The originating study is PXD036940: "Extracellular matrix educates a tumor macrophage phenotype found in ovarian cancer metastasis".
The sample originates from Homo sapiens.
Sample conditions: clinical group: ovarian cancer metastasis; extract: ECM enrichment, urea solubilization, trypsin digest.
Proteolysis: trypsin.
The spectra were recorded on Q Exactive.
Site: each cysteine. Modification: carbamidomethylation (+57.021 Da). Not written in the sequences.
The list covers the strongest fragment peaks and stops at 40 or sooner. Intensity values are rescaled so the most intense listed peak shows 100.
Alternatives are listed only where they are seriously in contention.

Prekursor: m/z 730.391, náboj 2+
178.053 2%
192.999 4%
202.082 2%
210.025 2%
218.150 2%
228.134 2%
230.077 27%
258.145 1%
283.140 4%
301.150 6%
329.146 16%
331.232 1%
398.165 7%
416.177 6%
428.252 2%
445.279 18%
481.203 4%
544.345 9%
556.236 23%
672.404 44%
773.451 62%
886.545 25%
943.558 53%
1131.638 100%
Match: [Carbamyl]-DAVSTGLTGAVNLAK
ID confidence: 0.85
Modified residues: carbamylation on the N-terminus | Backbone bonds with an ion: 10 of 14 | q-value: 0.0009 | Measured neutral mass: 1458.767 Da | Residues whose order the peaks leave open: D1-A2, G6-L7, G9-A10, A14-K15
Marked peaks: 202.082 (a2); 218.150 (y2); 228.134 (int. NL); 230.077 (b2); 258.145 (int. AVS); 301.150 (a3); 329.146 (b3); 331.232 (y3); 398.165 (b4-H2O); 416.177 (b4); 428.252 (y4-NH3); 445.279 (y4); 544.345 (y5); 556.236 (b6-H2O); 672.404 (y7); 773.451 (y8); 943.558 (y10); 1131.638 (y12)